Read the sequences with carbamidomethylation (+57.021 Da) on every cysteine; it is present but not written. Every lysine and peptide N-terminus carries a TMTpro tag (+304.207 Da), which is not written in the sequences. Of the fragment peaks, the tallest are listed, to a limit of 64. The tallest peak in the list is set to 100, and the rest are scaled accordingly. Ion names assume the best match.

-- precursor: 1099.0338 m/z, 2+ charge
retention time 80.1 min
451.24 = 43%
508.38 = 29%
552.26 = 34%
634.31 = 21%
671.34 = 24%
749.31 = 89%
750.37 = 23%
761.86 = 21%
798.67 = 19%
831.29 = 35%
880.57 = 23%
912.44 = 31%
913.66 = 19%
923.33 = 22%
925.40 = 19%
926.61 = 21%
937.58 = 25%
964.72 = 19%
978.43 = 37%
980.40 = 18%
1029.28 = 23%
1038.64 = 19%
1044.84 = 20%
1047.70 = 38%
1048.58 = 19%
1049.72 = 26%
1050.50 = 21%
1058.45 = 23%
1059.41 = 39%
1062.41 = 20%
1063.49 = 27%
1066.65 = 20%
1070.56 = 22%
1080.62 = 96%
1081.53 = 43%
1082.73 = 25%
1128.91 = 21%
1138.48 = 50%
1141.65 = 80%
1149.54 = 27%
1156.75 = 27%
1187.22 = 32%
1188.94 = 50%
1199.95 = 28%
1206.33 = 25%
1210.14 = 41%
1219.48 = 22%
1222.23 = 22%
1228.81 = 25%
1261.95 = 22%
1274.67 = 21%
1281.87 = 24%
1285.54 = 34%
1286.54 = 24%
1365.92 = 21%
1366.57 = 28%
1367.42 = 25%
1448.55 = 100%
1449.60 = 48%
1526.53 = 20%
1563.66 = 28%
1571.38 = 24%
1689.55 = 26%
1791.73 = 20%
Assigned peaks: {"451.24": "y1", "508.38": "y2", "634.31": "b3", "671.34": "y3", "749.31": "b4", "750.37": "b4 13C", "831.29": "y4", "912.44": "b5", "978.43": "y5", "1059.41": "b6", "1138.48": "y6", "1219.48": "b7", "1285.54": "y7", "1286.54": "y7 13C", "1366.57": "b8", "1367.42": "b8 13C", "1448.55": "y8", "1449.60": "y8 13C", "1526.53": "b9", "1563.66": "y9", "1689.55": "b10", "1791.73": "y11"}
Possible identities:
#1 TVEDYFCFCYGK - near certain
Chemical formula: C88[13C]14H147N17[15N]4O28S2
Calculated monoisotopic mass: 2196.0517 Da
Precursor mass error: +0.6 ppm
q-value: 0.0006
Precursor neutral mass: 2196.053 Da

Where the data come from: The specimen is from Homo sapiens. Conditions of this sample: material: retina (macular punch inferior to fovea); mixed in multiplex: post-mortem interval 12 h and 18 h, 7 donors; fraction: high pH fraction 31% acetonitrile. Proteins were proteolysed with trypsin. Fragmentation was carried out by CID, with Orbitrap Eclipse as the instrument. The fragment scans are low resolution (about ±0.5 m/z).